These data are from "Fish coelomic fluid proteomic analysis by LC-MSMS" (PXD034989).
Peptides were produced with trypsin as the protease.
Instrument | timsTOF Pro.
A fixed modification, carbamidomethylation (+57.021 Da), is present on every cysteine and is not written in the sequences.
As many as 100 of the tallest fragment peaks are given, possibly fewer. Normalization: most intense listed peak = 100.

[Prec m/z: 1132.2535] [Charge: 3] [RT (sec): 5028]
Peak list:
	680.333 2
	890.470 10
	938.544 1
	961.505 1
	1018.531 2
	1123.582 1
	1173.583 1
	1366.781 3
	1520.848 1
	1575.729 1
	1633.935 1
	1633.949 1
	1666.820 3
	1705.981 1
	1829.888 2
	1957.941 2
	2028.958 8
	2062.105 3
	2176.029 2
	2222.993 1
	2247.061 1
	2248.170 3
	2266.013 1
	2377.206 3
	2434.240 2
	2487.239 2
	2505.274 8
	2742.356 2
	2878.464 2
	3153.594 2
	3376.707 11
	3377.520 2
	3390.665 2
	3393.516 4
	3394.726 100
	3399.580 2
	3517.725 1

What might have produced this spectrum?
LQALLNERPLAFPGLADNQGEEGAPLYQDVR
Estimated probability: 99%

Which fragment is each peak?
680.333,y5
890.470,y7
961.505,y8
1018.531,y9
1575.729,y14
2028.958,y19
2176.029,y20
2247.061,y21
2742.356,y25
3153.594,y29
938.544,b8
1366.781,b12
1520.848,b14
1633.949,b15
2062.105,b19
2248.170,b21
2377.206,b22
2434.240,b23
2505.274,b24
2878.464,b27
2487.239,b24-18
3394.726,precursor

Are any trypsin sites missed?
None were missed.

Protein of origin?
Multiple inositol polyphosphate phosphatase 1 (LOC110528965, A0A060W0P5, Oncorhynchus mykiss), residues 409 to 439.